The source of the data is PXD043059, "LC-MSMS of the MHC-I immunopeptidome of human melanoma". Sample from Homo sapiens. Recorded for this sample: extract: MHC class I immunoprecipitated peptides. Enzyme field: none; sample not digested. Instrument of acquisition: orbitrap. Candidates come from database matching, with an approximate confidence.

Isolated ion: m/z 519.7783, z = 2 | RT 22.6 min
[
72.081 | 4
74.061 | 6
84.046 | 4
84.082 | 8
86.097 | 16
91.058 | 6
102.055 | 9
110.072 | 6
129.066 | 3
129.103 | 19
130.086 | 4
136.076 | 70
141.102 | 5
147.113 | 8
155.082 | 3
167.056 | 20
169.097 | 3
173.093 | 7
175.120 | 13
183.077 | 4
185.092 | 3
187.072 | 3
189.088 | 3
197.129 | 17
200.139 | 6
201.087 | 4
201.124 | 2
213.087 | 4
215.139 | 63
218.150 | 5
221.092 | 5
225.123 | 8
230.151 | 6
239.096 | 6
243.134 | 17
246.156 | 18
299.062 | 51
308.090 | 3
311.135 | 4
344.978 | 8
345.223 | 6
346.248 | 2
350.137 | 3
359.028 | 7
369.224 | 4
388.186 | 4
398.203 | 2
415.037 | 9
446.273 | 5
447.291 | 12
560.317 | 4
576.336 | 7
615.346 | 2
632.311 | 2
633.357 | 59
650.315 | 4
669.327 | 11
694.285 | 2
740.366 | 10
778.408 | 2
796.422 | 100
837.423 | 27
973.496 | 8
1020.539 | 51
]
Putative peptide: ELYGETKAK, almost certain, 99%
PTMs: none | Precursor mass error: +2.6 ppm | Share of listed intensity explained: 56% | Cleavages seen: 7 of 8 | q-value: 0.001 | Source protein: C-1-tetrahydrofolate synthase, cytoplasmic (MTHFD1, P11586) | Residues: 346-354 | Precursor neutral mass: 1037.542 Da
Fragment assignments:
ion	m/z
y7+	796.422
imm. Y	136.076
a2+	215.139
y6+	633.357
y1-H2O+	129.103
b2+	243.134
imm. L/I	86.097
y4+	447.291
a1+	102.055
y1+	147.113
b2-H2O+	225.123
imm. K-NH3	84.082
y5+	576.336
imm. T	74.061
y2-H2O+	200.139
TK internal	230.151
YG internal	221.092
y2+	218.150
imm. E-H2O	84.046
y1-NH3+	130.086
b3-H2O+	388.186
GE internal	187.072
YGE internal	350.137
y2-NH3+	201.124
y6-H2O+	615.346
y7-H2O+	778.408
y3+	346.248